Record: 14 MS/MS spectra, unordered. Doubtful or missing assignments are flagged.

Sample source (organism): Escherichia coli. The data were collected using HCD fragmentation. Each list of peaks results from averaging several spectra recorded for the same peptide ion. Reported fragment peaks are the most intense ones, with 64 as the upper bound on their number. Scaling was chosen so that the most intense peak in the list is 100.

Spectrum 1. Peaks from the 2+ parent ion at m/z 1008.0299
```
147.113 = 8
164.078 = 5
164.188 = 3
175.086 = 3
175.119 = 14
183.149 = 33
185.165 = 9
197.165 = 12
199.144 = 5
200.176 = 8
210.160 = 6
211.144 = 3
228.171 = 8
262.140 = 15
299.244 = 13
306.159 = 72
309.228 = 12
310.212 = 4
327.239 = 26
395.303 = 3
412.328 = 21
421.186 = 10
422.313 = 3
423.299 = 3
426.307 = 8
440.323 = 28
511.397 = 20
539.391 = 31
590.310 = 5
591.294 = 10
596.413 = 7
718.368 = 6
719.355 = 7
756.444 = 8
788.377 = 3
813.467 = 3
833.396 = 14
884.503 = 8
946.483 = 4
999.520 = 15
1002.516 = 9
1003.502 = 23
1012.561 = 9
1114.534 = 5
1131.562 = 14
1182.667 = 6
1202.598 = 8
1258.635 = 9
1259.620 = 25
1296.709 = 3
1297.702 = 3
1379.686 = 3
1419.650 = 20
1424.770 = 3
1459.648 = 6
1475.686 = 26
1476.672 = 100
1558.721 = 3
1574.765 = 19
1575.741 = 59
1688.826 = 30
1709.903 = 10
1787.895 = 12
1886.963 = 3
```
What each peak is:
175.12 → y1
199.14 → int. VV
200.18 → a2
210.16 → b2-H2O
211.14 → b2-NH3
228.17 → b2
299.24 → a3
306.16 → y2
309.23 → b3-H2O
310.21 → b3-NH3
327.24 → b3
412.33 → a4
421.19 → y3
422.31 → b4-H2O
423.30 → b4-NH3
440.32 → b4
511.40 → a5
539.39 → b5
591.29 → y5
596.41 → b6
719.36 → y6
756.44 → b7
788.38 → y15++
813.47 → b8
833.40 → y7
884.50 → b9
946.48 → y8
999.52 → precursor-NH3++
1003.50 → y9
1012.56 → b10
1114.53 → y10-NH3
1131.56 → y10
1182.67 → b12
1202.60 → y11
1259.62 → y12
1296.71 → b13
1297.70 → b13 13C
1419.65 → y13
1424.77 → b14
1459.65 → y14-NH3
1476.67 → y14
1558.72 → y15-NH3
1575.74 → y15
1688.83 → y16
1709.90 → b17
1787.90 → y17
1886.96 → y18
First choice: KVVIVGC(+57.02)GAQGLNQGLN(+0.98)MR (0.99)

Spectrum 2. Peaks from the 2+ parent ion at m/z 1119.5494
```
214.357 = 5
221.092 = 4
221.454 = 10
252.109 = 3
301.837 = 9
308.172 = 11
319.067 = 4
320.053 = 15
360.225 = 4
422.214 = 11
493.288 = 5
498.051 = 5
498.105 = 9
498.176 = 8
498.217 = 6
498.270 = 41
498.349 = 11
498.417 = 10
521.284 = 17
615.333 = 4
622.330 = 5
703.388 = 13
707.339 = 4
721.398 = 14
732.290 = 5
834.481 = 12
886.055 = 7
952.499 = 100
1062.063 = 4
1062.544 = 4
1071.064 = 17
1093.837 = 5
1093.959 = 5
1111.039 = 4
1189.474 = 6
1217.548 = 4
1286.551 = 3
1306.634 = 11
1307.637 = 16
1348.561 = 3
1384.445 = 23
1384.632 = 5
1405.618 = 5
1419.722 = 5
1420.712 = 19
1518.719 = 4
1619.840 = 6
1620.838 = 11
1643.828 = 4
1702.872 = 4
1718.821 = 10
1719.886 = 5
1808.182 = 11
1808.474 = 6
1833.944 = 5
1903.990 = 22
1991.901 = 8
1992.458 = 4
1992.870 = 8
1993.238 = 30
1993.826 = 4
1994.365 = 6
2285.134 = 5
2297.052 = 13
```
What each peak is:
308.17 → b3
422.21 → b4
493.29 → a5
521.28 → b5
622.33 → b6
703.39 → b7-H2O
721.40 → b7
834.48 → b8
1111.04 → precursor-NH3++
1217.55 → b11
1306.63 → y12-H3PO4
1307.64 → y12-H3PO4 13C
1419.72 → y13-H3PO4
1619.84 → y15-H3PO4
First choice: LGHNVTVIS(+79.97)ESGINTYAQVR (0.50); or LGHNVTVISES(+79.97)GINTYAQVR (0.20); or LGHNVTVISESGINT(+79.97)YAQVR (0.20)
These differ only in where the modification sits.

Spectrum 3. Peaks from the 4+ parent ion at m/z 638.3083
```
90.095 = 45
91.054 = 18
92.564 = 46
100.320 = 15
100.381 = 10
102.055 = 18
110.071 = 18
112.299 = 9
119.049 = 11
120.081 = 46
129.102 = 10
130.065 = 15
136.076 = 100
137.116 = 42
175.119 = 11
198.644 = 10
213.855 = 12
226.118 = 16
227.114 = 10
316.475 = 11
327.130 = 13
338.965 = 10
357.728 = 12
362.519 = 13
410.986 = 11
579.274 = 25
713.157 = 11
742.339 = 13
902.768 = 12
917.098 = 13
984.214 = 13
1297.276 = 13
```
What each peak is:
102.06 → imm(E)
136.08 → imm(Y)
175.12 → y1
579.27 → y5
742.34 → y6
First choice: KPDN(+0.98)WEIVGKPQSQEAYGCMLR (0.60)

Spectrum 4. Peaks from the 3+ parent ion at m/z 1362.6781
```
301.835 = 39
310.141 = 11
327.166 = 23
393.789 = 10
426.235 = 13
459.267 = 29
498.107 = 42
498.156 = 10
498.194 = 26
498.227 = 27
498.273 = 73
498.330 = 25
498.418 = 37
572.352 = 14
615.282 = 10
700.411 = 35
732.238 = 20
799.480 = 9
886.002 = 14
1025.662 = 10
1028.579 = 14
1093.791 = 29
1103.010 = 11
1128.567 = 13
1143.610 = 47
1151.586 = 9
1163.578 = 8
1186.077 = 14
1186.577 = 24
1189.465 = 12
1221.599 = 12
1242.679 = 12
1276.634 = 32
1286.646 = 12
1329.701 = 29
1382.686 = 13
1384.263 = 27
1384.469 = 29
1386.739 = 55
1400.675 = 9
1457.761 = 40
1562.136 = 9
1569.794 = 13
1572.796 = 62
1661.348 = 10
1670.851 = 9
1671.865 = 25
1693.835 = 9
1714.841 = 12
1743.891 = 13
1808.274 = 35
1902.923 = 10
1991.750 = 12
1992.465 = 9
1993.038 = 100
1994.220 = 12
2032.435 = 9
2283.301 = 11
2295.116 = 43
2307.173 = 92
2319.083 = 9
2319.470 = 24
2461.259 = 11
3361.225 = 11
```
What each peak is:
459.27 → y4
572.35 → y5
700.41 → y6
799.48 → y7
1028.58 → y9
1143.61 → y10
1163.58 → b23-H2O++
1242.68 → y11
1329.70 → y12
1386.74 → y13
1457.76 → y14
1569.79 → y30-NH3++
1572.80 → y15
1671.87 → y16
1693.84 → b34++
1902.92 → y18
First choice: LADTTTVN(+0.98)GGTVHFKGEVVNAAC(+57.02)AVDAGSVDQTVQLGQVR (0.70); or LADTTTVNGGTVHFKGEVVN(+0.98)AAC(+57.02)AVDAGSVDQTVQLGQVR (0.15)
These differ only in where the modification sits.

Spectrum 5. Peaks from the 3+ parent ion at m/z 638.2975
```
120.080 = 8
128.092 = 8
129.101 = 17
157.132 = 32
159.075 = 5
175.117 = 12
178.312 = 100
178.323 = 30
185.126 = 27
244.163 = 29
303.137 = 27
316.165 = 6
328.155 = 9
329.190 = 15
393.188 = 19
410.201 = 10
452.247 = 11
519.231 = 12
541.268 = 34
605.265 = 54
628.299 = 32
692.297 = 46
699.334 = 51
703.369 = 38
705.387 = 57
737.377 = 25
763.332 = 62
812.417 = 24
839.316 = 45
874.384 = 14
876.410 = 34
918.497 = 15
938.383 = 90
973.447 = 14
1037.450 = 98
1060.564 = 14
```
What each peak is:
120.08 → imm(F)
157.13 → int. IA-CO
159.08 → int. AS
175.12 → y1
185.13 → int. IA
303.14 → y5++
329.19 → y3-CH4SO
393.19 → y3
519.23 → b9++
541.27 → y5-CH4SO
605.27 → y5
628.30 → y6-CH4SO
692.30 → y6
699.33 → y7-CH4SO
763.33 → y7
812.42 → y8-CH4SO
839.32 → b7
874.38 → b8-CH4SO
876.41 → y8
938.38 → b8
973.45 → b9-CH4SO
1037.45 → b9
First choice: KGEM(+15.99)N(+0.98)FDVVIASPDAM(+15.99)R (0.99)

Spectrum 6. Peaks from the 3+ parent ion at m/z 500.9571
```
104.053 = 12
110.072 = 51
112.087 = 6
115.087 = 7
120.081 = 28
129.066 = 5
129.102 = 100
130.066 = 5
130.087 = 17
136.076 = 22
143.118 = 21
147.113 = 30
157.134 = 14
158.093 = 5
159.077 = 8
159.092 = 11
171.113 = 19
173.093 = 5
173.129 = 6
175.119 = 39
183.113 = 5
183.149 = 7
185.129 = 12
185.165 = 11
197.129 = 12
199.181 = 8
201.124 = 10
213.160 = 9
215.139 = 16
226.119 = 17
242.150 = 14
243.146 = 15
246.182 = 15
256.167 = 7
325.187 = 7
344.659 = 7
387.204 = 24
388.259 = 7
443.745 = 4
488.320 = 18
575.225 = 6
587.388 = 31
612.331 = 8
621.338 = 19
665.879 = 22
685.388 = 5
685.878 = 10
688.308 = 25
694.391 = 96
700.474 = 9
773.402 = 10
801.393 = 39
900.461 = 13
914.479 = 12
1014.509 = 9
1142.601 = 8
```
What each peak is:
104.05 → imm(M)
112.09 → imm(R-NH3)
129.10 → y1-H2O
130.09 → y1-NH3
143.12 → a2
147.11 → y1
171.11 → b2
185.17 → int. IV-CO
213.16 → int. IV
243.15 → int. NK
246.18 → y2
344.66 → b6++
488.32 → y4
587.39 → y5
665.88 → y11++
685.39 → y12-H2O++
685.88 → y12-NH3++
688.31 → b6
694.39 → y12++
700.47 → y6
773.40 → a7
801.39 → b7
914.48 → b8
First choice: LGMDRDIIVNKVK (0.99)

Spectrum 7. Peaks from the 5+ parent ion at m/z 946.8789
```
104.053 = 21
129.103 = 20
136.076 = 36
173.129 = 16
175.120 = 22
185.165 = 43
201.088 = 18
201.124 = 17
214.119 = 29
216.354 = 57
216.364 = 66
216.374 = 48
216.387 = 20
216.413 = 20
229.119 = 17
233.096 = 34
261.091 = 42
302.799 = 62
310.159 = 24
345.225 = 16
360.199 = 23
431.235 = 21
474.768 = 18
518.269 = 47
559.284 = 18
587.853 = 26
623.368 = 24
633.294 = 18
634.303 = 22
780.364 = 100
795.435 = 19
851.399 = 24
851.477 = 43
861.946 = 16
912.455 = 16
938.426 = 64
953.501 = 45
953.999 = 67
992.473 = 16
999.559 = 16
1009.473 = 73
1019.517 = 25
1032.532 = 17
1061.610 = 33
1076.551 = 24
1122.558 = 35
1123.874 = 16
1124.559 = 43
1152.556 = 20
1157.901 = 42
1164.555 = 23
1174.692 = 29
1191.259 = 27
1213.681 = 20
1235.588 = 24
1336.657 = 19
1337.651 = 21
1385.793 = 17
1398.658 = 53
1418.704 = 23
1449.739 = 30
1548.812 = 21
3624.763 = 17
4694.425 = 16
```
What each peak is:
104.05 → imm(M)
175.12 → y1
201.09 → int. AE
201.12 → a2
229.12 → b2
360.20 → y3
431.24 → y4
474.77 → b9++
518.27 → y5
587.85 → b11++
623.37 → b12++
633.29 → y6
780.36 → y7
795.44 → b16++
851.40 → y8
851.48 → b8
938.43 → y9
954.00 → b19++
1009.47 → y10
1061.61 → b10
1122.56 → y11
1124.56 → b22-H2O++
1174.69 → b11
1336.66 → y13
1337.65 → y13 13C
1418.70 → y14-NH3
First choice: LDAQGRPIPLIAETGGMN(+0.98)AM(+15.99)IVDSSALTEQVVVDVLASAFDSAGQR (0.75); or LDAQGRPIPLIAETGGM(+15.99)N(+0.98)AMIVDSSALTEQVVVDVLASAFDSAGQR (0.10)
These differ only in where the modification sits.

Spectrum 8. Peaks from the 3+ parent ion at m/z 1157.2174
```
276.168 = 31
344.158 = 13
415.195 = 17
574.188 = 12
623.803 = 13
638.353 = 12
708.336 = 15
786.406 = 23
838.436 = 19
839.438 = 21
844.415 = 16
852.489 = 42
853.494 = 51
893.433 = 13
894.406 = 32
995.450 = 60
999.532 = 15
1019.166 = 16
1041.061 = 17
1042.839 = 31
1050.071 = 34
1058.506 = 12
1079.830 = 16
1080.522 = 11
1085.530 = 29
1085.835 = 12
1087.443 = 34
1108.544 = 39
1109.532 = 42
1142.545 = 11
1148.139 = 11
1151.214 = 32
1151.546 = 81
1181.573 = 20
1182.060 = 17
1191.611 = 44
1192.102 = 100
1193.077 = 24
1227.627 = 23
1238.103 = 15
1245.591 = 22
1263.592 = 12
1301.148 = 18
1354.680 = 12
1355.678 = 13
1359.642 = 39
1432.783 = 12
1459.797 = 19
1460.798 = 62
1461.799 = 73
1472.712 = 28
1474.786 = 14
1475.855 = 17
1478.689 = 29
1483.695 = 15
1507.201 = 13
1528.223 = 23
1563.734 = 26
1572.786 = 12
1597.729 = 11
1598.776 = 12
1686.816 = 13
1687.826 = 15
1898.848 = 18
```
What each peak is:
893.43 → b16++
1042.84 → y28+++
1151.21 → precursor-H2O+++
1151.55 → precursor-NH3+++
1263.59 → y22++
1355.68 → y12
1507.20 → y27++
1563.73 → y28++
First choice: KTNLAGLMDGYFHHEASIEGGQHLN(+0.98)VNVM(+15.99)NR (0.20); or KTNLAGLMDGYFHHEASIEGGQHLNVN(+0.98)VM(+15.99)NR (0.20); or KTNLAGLMDGYFHHEASIEGGQHLNVNVM(+15.99)N(+0.98)R (0.15)
These differ only in where the modification sits.

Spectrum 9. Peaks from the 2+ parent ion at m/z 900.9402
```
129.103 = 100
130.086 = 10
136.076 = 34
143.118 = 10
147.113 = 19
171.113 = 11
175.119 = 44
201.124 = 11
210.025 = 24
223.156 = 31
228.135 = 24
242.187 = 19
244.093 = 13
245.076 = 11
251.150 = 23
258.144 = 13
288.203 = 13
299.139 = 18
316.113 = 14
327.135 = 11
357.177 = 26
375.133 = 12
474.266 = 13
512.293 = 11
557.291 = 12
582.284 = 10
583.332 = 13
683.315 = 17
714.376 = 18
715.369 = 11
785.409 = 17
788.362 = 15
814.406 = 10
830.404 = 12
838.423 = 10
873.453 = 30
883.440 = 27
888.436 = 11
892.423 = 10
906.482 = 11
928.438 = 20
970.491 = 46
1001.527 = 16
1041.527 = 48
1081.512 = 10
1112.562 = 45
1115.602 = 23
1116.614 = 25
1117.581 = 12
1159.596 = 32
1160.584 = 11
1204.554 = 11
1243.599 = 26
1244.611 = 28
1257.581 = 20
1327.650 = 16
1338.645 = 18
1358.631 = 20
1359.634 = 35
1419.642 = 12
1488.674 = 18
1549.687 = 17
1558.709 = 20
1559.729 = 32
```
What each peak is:
175.12 → y1
242.19 → b2
288.20 → y2
316.11 → int. AED
512.29 → y4
557.29 → b5
583.33 → y5
714.38 → y6
715.37 → y6 13C
785.41 → y7
830.40 → b8
883.44 → b9-H2O
892.42 → precursor-NH3++
1244.61 → y12
1358.63 → b14-H2O
1359.63 → y13
1488.67 → y14
1559.73 → y15
First choice: LKAEDMAAAN(+0.98)AMASHLR (0.99)

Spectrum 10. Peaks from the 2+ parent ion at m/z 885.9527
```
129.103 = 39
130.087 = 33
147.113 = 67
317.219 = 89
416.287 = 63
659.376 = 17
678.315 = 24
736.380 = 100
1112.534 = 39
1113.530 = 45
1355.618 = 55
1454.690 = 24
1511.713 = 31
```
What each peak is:
129.10 → y1-H2O
130.09 → y1-NH3
147.11 → y1
317.22 → y3
416.29 → y4
659.38 → y6
678.32 → b12++
736.38 → y13++
1112.53 → b10
1113.53 → b10 13C
1355.62 → b12
1454.69 → b13
1511.71 → b14
First choice: LADLRGQNEDQN(+0.98)VGIK (0.90)

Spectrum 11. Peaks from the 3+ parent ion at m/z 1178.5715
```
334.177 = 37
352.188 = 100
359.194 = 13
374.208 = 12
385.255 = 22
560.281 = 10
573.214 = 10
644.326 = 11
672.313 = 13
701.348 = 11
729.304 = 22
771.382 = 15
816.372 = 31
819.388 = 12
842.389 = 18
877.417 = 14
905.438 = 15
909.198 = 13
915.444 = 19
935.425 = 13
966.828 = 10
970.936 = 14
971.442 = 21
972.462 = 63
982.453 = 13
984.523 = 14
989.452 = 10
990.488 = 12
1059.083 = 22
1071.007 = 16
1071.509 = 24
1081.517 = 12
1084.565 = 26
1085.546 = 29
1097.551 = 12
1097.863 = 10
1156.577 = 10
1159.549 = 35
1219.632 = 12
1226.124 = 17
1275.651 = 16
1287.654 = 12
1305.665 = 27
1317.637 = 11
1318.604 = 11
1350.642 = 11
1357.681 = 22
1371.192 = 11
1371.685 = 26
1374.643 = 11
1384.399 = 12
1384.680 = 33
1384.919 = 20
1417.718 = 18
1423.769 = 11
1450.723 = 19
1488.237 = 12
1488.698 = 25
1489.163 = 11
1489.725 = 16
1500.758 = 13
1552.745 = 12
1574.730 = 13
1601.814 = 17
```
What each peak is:
385.26 → y3
644.33 → y11++
672.31 → b6
819.39 → b7
971.44 → y8-H2O
982.45 → b8
989.45 → y8
1081.52 → b9
1097.86 → y28+++
1159.55 → y10
1287.65 → y11
1450.72 → y12
First choice: LEADKDFYVC(+57.02)SLSN(+0.98)LVN(+0.98)IYKGLC(+57.02)MPTDLPR (0.90)

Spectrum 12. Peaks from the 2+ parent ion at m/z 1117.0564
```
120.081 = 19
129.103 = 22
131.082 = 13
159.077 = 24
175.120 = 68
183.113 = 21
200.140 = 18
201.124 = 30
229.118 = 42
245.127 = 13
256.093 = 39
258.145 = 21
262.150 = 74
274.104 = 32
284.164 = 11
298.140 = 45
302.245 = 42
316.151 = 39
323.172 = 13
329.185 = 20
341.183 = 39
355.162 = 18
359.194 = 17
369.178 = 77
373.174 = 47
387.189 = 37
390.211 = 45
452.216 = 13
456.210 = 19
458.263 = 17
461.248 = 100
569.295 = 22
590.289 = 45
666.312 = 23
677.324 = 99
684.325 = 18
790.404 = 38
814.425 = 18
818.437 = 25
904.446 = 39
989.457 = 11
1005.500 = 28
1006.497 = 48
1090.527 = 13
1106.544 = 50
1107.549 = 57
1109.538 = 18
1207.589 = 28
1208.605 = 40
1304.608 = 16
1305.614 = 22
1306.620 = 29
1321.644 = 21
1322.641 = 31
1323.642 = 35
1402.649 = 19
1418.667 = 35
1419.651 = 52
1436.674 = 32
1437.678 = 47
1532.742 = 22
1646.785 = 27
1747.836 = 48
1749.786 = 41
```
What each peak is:
131.08 → int. SA-CO
159.08 → int. SA
175.12 → y1
201.12 → a2
229.12 → b2
245.13 → y2-NH3
256.09 → int. DSA-H2O
262.15 → y2
274.10 → int. DSA
298.14 → b3-H2O
316.15 → b3
329.19 → int. TNL
359.19 → a4
369.18 → b4-H2O
387.19 → b4
390.21 → y3
461.25 → y4
590.29 → y5
677.32 → y6
790.40 → y7
904.45 → y8
1005.50 → y9
1106.54 → y10
1107.55 → y10 13C
1207.59 → y11
1208.61 → y11 13C
1304.61 → y12-NH3
1305.61 → y12-NH3 13C
1306.62 → y12-NH3 13C2
1321.64 → y12
1322.64 → y12 13C
1323.64 → y12 13C2
1418.67 → y13-NH3
1419.65 → y13-NH3 13C
First choice: LDSAIANLNNTTTNLSEAQSR (0.99)

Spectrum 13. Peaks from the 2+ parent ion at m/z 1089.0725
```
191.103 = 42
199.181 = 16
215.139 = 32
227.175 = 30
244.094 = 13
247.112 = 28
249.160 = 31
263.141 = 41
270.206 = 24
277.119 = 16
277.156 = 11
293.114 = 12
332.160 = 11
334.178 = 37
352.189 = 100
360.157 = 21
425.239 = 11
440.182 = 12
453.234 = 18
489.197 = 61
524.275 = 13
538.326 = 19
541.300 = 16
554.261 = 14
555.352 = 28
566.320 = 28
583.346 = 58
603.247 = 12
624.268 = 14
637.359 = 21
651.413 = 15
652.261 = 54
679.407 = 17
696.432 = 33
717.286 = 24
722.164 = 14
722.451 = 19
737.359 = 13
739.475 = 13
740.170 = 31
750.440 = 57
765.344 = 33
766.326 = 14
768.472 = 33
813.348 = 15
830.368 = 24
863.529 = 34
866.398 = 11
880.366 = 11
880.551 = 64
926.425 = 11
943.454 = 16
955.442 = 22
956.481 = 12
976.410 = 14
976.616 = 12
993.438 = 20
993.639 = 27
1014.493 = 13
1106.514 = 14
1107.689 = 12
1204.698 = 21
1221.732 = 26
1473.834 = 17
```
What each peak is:
191.10 → y2
199.18 → a2
227.18 → b2
360.16 → int. PDF
440.18 → int. FEY
453.23 → b4-NH3
489.20 → int. PDFE
555.35 → a5
566.32 → b5-NH3
583.35 → b5
652.26 → int. PDFEY
679.41 → b6-NH3
696.43 → b6
750.44 → b7-NH3
765.34 → int. PDFEYI
863.53 → b8-NH3
880.55 → b8
955.44 → y8
976.62 → b9-NH3
993.64 → b9
1204.70 → b11-H2O
First choice: LLENILALLNN(+0.98)PDFEYITA (0.80); or LLENILALLN(+0.98)NPDFEYITA (0.10)
These differ only in where the modification sits.

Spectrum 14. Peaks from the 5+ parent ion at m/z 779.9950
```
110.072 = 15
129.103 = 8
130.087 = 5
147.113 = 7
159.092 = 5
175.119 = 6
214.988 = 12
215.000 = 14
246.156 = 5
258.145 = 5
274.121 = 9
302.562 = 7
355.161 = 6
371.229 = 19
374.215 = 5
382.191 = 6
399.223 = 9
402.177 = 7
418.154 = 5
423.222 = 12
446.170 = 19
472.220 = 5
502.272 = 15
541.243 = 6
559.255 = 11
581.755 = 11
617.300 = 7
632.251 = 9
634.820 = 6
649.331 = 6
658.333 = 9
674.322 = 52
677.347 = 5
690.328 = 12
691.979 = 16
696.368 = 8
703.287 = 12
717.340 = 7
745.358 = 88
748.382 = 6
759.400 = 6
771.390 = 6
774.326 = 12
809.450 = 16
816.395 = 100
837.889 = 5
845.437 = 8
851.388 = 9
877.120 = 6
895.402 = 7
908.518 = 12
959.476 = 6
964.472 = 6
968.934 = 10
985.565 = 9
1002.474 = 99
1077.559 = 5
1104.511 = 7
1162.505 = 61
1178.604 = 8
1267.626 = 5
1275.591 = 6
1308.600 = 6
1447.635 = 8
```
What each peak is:
110.07 → imm(H)
129.10 → y1-H2O
130.09 → y1-NH3
147.11 → y1
423.22 → y8++
677.35 → y6
696.37 → b8
748.38 → y7
809.45 → b9
845.44 → y8
908.52 → b10
959.48 → y10
First choice: KGGPLADGIVITPSHNPPEDGGIKYNPPN(+0.98)GGPADTNVTK (0.30); or KGGPLADGIVITPSHN(+0.98)PPEDGGIKYNPPNGGPADTNVTK (0.20); or KGGPLADGIVITPSHNPPEDGGIKYN(+0.98)PPNGGPADTNVTK (0.10)
These differ only in where the modification sits.